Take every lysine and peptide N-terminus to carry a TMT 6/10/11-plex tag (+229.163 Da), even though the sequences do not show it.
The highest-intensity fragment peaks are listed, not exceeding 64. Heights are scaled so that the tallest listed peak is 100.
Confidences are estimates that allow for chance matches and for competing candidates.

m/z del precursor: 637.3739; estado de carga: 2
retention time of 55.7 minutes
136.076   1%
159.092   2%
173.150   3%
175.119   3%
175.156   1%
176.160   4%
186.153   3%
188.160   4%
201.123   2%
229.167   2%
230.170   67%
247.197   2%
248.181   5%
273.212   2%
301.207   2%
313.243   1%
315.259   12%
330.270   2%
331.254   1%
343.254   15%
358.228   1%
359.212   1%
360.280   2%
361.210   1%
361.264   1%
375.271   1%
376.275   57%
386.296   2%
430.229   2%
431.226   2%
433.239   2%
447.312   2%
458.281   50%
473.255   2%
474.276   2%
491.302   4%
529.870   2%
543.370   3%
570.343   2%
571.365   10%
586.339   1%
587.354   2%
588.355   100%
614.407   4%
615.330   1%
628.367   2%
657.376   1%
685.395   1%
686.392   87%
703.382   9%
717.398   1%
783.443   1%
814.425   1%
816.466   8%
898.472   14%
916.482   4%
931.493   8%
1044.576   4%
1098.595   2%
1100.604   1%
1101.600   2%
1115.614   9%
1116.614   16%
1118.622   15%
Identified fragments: 376.275 [y1 +K] | 491.302 [y2 +D] | 588.355 [y3 +P] | 703.382 [y4 +D] | 816.466 [y5 +I] | 931.493 [y6 +D] | 343.254 [b1 +L] | 458.281 [b2 +D] | 571.365 [b3 +I] | 686.392 [b4 +D] | 783.443 [b5 +P] | 898.472 [b6 +D] | 474.276 [y2-NH3] | 570.343 [y3-H2O] | 315.259 [a1] | 543.370 [a3] | 628.367 [precursor-H2O^2] | 230.170 [intact tag]
Match: LDIDPDK, probability 0.85; else LDLDPDK, probability 0.15
The I/L forms fit the peaks equally well.
Modified residues: only the fixed ones; Explained intensity: 78%; Bonds covered: 6 of 6; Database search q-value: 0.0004

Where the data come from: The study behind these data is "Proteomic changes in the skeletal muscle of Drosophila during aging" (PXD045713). The sample derives from Drosophila melanogaster. The sample: run type: fraction series; strain: w1118; material: thorax (skeletal muscle), male; mixed conditions: age 1 week and 8 weeks; fraction: 11. Proteolysis: trypsin. Fragmentation was carried out by HCD, with Orbitrap Fusion as the instrument.